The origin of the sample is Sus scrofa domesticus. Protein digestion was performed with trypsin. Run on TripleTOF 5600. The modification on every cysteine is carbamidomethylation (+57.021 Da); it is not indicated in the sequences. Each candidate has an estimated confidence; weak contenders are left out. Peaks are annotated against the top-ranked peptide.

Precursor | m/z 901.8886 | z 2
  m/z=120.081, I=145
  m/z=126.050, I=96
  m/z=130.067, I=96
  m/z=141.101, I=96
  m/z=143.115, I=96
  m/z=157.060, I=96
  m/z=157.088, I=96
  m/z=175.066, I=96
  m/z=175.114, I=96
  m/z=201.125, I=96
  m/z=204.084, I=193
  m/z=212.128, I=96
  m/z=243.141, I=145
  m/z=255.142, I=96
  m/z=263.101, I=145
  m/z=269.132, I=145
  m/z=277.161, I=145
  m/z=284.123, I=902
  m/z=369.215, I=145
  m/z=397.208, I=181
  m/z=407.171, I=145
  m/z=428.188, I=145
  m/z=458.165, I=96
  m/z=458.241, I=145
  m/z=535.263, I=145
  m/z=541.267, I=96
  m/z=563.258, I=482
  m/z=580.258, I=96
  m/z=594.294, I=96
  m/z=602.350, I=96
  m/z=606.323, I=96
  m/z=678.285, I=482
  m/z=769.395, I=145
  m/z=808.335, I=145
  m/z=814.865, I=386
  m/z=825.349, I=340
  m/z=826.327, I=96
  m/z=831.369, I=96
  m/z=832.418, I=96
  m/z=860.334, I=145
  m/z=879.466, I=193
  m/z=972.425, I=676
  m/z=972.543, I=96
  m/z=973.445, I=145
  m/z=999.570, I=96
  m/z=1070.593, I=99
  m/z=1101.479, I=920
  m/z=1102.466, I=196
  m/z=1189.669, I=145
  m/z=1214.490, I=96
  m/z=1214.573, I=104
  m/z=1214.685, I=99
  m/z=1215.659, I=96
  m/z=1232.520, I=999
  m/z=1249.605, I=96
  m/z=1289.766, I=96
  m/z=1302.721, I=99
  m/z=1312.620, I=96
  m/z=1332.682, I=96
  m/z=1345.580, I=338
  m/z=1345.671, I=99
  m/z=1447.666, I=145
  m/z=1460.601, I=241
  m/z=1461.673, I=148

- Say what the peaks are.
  {"120.081": "Imm-F", "157.060": "b2-H2O", "263.101": "int(FD)", "284.123": "int(PAD)", "397.208": "int(PADL)", "563.258": "y4", "678.285": "y5", "808.335": "y6-NH3", "814.865": "y13(2+)", "825.349": "y6", "831.369": "b8", "972.425": "y7", "1101.479": "y8", "1214.490": "y9-H2O", "1232.520": "y9", "1345.580": "y10", "1460.601": "y11"}

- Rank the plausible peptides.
  SSPADLMEFFDEQMR
Match confidence: 0.99

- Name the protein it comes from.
  Maestro heat like repeat family member 2B (MROH2B, A0A8D1GKI3), residues 309 to 323; the same sequence is also encoded elsewhere (other genes: 1).

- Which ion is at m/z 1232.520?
  The peak at m/z 1232.520 is the ion y9, which here means the last 9 residues (MEFFDEQMR), charge 1+.